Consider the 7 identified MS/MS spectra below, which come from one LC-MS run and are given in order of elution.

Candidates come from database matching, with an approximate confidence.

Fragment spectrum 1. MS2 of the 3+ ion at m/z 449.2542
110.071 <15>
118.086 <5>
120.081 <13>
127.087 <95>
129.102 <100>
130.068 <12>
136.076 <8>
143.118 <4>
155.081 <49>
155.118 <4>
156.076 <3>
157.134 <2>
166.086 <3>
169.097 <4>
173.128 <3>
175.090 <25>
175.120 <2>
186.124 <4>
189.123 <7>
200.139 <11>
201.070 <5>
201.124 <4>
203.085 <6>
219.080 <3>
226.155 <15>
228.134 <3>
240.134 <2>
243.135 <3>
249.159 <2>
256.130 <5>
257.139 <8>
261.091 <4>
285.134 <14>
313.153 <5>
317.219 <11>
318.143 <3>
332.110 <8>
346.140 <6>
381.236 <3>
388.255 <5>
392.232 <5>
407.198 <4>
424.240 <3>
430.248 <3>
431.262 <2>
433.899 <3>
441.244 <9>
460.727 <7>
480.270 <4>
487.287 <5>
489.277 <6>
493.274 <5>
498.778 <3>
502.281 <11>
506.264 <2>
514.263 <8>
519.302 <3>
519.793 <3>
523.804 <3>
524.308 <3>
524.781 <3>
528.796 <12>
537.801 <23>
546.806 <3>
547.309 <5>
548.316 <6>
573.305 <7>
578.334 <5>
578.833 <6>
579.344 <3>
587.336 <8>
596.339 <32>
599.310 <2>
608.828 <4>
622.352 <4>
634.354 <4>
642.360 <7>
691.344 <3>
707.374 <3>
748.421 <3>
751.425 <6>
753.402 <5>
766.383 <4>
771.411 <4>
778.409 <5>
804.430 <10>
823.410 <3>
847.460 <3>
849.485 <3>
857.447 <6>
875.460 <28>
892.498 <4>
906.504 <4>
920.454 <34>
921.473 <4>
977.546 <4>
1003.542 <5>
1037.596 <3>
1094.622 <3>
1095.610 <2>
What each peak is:
- 118.086: y1 +V
- 189.123: y2 +A
- 317.219: y3 +K
- 388.255: y4 +A
- 1037.596: y10
- 519.302: y10 2+
- 1094.622: y11 +G
- 596.339: y12 2+ +P
- 430.248: y13 3+ +P
- 155.081: b2 +GP
- 431.262: y8-H2O 2+
- 587.336: y12-H2O 2+
- 506.264: b11-H2O 2+
- 127.087: a2
- 256.130: PGT internal
- 313.153: PGTG internal
- 441.244: PGTGK internal
- 136.076: imm(Y)
Interpretation: GPPGTGKSYLAKAV (99%)
Modified residues: none
Precursor neutral mass: 1344.741 Da

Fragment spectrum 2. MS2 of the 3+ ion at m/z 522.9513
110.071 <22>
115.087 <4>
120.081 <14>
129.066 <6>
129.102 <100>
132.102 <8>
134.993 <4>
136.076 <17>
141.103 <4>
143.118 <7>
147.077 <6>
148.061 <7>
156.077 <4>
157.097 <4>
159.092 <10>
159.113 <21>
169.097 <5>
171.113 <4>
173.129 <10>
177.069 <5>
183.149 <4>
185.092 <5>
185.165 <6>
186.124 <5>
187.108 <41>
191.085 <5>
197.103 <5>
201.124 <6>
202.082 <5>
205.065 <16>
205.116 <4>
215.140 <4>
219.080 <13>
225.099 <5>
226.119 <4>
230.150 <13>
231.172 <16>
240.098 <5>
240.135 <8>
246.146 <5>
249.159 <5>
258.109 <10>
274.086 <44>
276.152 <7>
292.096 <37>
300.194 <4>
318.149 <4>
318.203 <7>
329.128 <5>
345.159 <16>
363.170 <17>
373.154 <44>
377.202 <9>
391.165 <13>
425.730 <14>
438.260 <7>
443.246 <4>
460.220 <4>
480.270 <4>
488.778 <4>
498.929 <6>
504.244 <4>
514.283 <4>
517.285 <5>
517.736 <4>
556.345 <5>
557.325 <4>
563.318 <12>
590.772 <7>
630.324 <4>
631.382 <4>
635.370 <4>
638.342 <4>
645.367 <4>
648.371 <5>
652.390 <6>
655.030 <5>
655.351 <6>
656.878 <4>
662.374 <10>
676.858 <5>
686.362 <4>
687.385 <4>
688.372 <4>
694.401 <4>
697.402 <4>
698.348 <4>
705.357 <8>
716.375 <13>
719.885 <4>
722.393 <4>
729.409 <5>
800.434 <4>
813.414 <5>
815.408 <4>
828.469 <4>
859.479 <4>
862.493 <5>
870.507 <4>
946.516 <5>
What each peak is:
- 148.061: y1 +E
- 276.152: y2 +K
- 377.202: y3 +T
- 662.374: y6 +VSV
- 862.493: y8 +SL
- 655.351: y12 2+
- 719.885: y13 2+ +E
- 705.357: b6
- 240.135: b2-H2O
- 230.150: a2
- 517.285: prec-NH3 3+
- 120.081: imm(F)
Interpretation: KEFDGKSLVSVTKE (90%)
Modified residues: none
Precursor neutral mass: 1565.832 Da

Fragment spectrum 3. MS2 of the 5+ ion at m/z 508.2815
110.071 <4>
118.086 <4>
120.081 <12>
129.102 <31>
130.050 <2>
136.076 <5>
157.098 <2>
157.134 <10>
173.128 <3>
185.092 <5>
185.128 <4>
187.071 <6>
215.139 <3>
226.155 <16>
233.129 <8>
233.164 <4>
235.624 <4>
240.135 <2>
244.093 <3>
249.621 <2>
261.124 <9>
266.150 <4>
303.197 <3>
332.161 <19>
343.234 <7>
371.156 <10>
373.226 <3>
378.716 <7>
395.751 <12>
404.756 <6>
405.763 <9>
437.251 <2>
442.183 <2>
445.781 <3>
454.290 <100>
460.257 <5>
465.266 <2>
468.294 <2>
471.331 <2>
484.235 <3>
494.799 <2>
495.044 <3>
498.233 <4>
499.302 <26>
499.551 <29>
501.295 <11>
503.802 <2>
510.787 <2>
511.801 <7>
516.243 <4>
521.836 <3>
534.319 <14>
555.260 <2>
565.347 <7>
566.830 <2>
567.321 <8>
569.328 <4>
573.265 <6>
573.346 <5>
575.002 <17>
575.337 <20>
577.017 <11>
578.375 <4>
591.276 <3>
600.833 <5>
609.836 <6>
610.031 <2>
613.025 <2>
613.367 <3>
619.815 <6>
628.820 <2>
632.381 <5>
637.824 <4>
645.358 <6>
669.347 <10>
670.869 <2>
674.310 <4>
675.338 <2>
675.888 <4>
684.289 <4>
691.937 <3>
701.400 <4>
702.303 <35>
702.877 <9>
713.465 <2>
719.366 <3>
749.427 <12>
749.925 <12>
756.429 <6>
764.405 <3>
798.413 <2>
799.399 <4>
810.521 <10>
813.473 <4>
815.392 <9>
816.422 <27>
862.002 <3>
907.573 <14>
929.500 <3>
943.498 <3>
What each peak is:
- 118.086: y1 +V
- 343.234: y3 +PK
- 471.331: y4 +K
- 713.465: y6 +NK
- 810.521: y7 +P
- 405.763: y7 2+
- 907.573: y8 +P
- 454.290: y8 2+
- 303.197: y8 3+
- 511.801: y9 2+ +D
- 632.381: y11 2+ +LQ
- 675.888: y12 2+ +S
- 749.427: y13 2+ +F
- 813.473: y14 2+ +K
- 862.002: y15 2+ +P
- 575.002: y15 3+
- 261.124: b2 +PY
- 332.161: b3 +A
- 516.243: b5 +PS
- 573.265: b6 +G
- 702.303: b7 +E
- 815.392: b8 +I
- 637.824: b12 2+
- 445.781: y8-NH3 2+
- 566.830: y10-H2O 2+
- 567.321: y10-NH3 2+
- 498.233: b5-H2O
- 555.260: b6-H2O
- 684.289: b7-H2O
- 628.820: b12-H2O 2+
- 233.129: a2
- 674.310: a7
- 157.098: PS-CO internal
- 185.092: PS internal
- 187.071: GE internal
- 226.155: PK internal
- 244.093: QD internal
- 371.156: PSGE internal
- 373.226: PKF internal
- 437.251: PPNK internal
- 460.257: PKFS internal
- 468.294: PNKK internal
- 565.347: PPNKK internal
- 701.400: PKFSLQ internal
- 120.081: imm(F)
- 136.076: imm(Y)
- 575.337: y15 3+ 13C
- 749.925: y13 2+ 13C
Interpretation: PYAPSGEIPKFSLQDPPNKKPKV (99%)
Modified residues: none
Precursor neutral mass: 2536.371 Da

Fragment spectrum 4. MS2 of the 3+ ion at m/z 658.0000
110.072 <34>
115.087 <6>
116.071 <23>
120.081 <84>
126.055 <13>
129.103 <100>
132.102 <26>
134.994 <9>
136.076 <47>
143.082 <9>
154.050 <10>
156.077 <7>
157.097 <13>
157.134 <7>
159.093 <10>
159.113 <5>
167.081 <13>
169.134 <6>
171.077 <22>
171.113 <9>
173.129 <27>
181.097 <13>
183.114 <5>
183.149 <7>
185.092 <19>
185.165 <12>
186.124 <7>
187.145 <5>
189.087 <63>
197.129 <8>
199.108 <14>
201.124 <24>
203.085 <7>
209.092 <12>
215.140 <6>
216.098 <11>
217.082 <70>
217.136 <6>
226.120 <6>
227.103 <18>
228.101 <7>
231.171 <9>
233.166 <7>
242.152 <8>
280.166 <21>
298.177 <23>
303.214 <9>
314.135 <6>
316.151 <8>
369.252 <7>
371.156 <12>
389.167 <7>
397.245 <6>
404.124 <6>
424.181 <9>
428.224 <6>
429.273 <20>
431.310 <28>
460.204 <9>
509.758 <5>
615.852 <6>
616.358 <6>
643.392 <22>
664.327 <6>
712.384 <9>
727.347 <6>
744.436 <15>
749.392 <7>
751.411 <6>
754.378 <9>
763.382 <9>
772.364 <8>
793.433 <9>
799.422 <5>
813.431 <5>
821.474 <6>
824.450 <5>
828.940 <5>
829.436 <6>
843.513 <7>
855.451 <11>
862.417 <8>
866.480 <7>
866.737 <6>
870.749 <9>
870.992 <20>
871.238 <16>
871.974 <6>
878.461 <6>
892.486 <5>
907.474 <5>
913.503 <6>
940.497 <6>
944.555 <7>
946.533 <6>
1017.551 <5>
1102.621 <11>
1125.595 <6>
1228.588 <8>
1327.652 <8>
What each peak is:
- 132.102: y1 +L
- 231.171: y2 +V
- 429.273: y4 +PT
- 878.461: y16 2+
- 217.082: b2 +SE
- 316.151: b3 +V
- 772.364: b14 2+
- 862.417: b16-H2O 2+
- 189.087: a2
- 110.072: imm(H)
Interpretation: SEVCGQDITTKHMLPTVL (90%)
Modified residues: none
Precursor neutral mass: 1970.978 Da

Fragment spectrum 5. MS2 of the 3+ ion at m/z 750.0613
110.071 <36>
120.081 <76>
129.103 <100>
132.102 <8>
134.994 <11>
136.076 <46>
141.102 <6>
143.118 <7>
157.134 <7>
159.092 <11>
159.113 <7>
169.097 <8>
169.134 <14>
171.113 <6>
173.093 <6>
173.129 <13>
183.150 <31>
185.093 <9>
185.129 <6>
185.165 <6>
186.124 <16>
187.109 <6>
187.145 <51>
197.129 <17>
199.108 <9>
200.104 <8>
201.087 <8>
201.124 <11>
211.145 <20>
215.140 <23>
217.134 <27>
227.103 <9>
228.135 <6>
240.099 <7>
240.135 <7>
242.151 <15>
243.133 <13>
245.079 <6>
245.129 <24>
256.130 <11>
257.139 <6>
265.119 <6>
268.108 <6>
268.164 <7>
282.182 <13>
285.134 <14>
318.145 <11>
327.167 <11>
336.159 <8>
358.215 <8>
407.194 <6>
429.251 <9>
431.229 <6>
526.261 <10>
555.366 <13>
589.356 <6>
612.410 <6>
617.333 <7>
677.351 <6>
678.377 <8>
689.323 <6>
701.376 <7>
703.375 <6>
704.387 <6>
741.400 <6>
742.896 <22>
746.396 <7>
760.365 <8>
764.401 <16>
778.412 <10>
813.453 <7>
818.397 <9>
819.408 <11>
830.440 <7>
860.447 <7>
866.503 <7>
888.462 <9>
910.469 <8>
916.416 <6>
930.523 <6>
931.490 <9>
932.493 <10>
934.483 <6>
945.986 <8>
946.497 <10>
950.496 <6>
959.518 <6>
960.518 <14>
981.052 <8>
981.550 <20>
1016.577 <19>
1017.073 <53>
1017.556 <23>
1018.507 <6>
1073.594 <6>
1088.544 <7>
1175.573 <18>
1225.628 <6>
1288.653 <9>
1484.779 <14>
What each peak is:
- 132.102: y1 +L
- 526.261: y4 +HEQ
- 689.323: y5 +Y
- 760.365: y6 +A
- 888.462: y7 +K
- 1088.544: y9 +AE
- 1175.573: y10 +S
- 1288.653: y11 +I
- 1484.779: y13 +PV
- 742.896: y13 2+
- 778.412: y14 2+ +A
- 910.469: y16 2+ +TY
- 945.986: y17 2+ +A
- 245.129: b2 +FP
- 358.215: b3 +L
- 429.251: b4 +A
- 764.401: b7 +TYA
- 960.518: b9 +PV
- 242.151: y2-H2O
- 243.133: y2-NH3
- 336.159: y5-H2O 2+
- 746.396: b7-H2O
- 217.134: a2
- 268.164: APV internal
- 282.182: PLA internal
- 407.194: ATYA internal
- 431.229: YAPV internal
- 617.333: PLATYA internal
- 110.071: imm(H)
- 120.081: imm(F)
- 136.076: imm(Y)
Interpretation: FPLATYAPVISAEKAYHEQL (99%)
Modified residues: none
Precursor neutral mass: 2247.162 Da

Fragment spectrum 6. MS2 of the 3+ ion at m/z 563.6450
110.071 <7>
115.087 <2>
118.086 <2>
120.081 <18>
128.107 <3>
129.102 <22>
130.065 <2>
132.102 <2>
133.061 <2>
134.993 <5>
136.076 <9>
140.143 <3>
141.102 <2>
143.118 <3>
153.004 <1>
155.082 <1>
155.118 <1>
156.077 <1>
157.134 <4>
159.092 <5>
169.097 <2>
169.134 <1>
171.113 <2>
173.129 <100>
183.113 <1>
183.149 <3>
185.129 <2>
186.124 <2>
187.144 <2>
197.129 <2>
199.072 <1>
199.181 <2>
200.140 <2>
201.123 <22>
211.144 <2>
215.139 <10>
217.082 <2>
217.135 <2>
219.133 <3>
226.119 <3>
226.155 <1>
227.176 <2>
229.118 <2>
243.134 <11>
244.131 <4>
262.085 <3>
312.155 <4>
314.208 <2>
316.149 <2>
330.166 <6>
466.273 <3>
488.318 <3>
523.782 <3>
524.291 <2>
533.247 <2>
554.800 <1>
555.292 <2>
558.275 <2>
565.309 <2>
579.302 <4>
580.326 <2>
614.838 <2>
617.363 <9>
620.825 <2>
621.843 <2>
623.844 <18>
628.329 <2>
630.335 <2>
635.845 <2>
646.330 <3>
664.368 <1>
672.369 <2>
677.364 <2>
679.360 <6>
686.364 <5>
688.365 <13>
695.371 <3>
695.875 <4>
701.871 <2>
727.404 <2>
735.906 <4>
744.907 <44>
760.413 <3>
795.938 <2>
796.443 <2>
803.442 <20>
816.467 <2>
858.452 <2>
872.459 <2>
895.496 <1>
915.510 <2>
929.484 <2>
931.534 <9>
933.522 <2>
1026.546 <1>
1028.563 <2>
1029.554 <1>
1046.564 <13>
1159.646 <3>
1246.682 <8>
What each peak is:
- 118.086: y1 +V
- 219.133: y2 +T
- 488.318: y4 +RL
- 617.363: y5 +E
- 803.442: y6 +W
- 931.534: y7 +K
- 466.273: y7 2+
- 1046.564: y8 +D
- 523.782: y8 2+
- 1159.646: y9 +L
- 580.326: y9 2+
- 1246.682: y10 +S
- 623.844: y10 2+
- 688.365: y11 2+ +E
- 744.907: y12 2+ +L
- 201.123: b2 +SI
- 314.208: b3 +L
- 679.360: b11 2+
- 735.906: b12 2+ +L
- 1028.563: y8-H2O
- 614.838: y10-H2O 2+
- 183.113: b2-H2O
- 173.129: a2
- 187.144: LT-CO internal
- 197.129: LT-H2O internal
- 199.072: ES-H2O internal
- 199.181: IL-CO internal
- 215.139: LT internal
- 217.082: ES internal
- 227.176: IL internal
- 229.118: LD internal
- 243.134: LE internal
- 244.131: DK internal
- 312.155: LES-H2O internal
- 316.149: SLD internal
- 330.166: LES internal
- 159.092: imm(W)
Interpretation: SILESLDKWERLTV (99%)
Modified residues: none
Precursor neutral mass: 1687.913 Da

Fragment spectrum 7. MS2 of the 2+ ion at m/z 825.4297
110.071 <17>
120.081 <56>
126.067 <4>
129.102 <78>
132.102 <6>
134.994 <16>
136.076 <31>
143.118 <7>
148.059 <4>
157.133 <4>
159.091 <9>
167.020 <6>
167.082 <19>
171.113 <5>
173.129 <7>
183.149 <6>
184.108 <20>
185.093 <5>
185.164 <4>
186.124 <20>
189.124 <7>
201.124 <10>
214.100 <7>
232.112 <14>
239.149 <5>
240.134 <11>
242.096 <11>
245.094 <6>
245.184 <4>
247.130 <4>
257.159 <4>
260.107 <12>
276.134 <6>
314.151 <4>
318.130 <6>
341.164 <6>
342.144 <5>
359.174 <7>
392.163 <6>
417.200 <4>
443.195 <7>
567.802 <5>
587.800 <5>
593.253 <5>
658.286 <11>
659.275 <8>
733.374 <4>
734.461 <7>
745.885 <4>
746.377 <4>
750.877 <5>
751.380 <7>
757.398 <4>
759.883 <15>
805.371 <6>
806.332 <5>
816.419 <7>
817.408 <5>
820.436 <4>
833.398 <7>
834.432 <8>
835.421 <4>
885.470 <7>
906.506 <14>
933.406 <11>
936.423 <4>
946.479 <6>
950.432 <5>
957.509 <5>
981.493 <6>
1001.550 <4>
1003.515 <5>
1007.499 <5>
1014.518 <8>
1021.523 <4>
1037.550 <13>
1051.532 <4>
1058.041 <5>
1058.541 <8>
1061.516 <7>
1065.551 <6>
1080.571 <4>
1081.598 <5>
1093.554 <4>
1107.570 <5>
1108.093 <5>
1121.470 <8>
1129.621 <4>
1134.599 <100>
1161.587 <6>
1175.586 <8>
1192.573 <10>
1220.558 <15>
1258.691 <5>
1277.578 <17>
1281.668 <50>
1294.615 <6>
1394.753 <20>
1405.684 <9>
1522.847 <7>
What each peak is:
- 132.102: y1 +L
- 245.184: y2 +L
- 1258.691: y11
- 245.094: b2 +[Acetyl]-AM
- 392.163: b3 +F
- 936.423: b7
- 1121.470: b9 +AN
- 1220.558: b10 +V
- 1277.578: b11 +G
- 1405.684: b12 +K
- 759.883: b13 2+ +L
- 750.877: b13-H2O 2+
- 751.380: b13-NH3 2+
- 816.419: prec-H2O 2+
- 120.081: imm(F)
Interpretation: [Acetyl]-AMFEQMRANVGKLL (95%)
Modified residues: acetylation on the N-terminus
Precursor neutral mass: 1648.845 Da

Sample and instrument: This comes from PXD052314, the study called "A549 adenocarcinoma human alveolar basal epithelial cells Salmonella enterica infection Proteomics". Species listed for the study: Escherichia coli and Homo sapiens. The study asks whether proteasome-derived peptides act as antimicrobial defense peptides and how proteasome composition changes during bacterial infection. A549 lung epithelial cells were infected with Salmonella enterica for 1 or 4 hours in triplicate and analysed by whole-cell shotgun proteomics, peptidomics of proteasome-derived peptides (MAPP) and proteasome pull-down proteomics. Experimental condition: strain: A549; material: cells. These peptides were analyzed without prior protease digestion. Spectra from Orbitrap Exploris 480, fragmentation method HCD.